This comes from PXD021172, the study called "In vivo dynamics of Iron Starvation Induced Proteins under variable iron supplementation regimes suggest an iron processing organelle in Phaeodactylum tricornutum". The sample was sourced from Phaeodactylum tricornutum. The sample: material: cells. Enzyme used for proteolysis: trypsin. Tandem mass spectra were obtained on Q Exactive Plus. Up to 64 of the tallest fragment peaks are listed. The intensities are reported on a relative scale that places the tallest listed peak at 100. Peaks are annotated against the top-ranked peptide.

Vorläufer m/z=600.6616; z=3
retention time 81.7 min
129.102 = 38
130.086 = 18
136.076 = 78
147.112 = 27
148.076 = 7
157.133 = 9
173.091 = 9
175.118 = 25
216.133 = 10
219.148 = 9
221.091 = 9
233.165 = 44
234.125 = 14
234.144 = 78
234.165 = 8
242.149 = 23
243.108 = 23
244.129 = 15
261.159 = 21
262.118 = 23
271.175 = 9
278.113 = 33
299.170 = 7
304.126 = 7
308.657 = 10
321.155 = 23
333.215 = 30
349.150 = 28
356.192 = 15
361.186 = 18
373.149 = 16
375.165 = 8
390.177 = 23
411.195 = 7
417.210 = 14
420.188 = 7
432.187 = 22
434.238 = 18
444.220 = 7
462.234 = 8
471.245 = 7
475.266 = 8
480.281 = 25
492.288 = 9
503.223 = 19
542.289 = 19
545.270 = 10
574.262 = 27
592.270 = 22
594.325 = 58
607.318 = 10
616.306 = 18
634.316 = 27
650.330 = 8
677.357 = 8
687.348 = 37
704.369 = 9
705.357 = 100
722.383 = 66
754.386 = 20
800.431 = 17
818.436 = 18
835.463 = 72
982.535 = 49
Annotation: 147.11 y1 +K, 234.14 y2 +S, 333.22 y3 +V, 480.28 y4 +F, 594.33 y5 +N, 722.38 y6 +Q, 835.46 y7 +L, 982.54 y8 +F, 221.09 b2 +YG, 278.11 b3 +G, 349.15 b4 +A, 462.23 b5 +I, 634.32 b7 +TA, 705.36 b8 +A, 818.44 b9 +L, 129.10 y1-H2O, 130.09 y1-NH3, 216.13 y2-H2O, 704.37 y6-H2O, 444.22 b5-H2O, 545.27 b6-H2O, 616.31 b7-H2O, 687.35 b8-H2O, 800.43 b9-H2O, 321.16 a4, 434.24 a5, 677.36 a8, 173.09 internal TA, 233.17 internal LF-CO, 234.13 internal NF-CO, 242.15 internal LQ, 243.11 internal QN, 244.13 internal TAA, 261.16 internal LF, 262.12 internal NF, 299.17 internal GGAI, 356.19 internal LQN, 361.19 internal NFV, 390.18 internal QNF, 136.08 Imm-Y
First choice: YGGAITAALFLQNFVSK, 99%
Mods: none
Error: +0.7 ppm
Matched intensity: 79%
Bond coverage: 14 of 16
Order not shown by the fragments: Y1-G2, T6-A7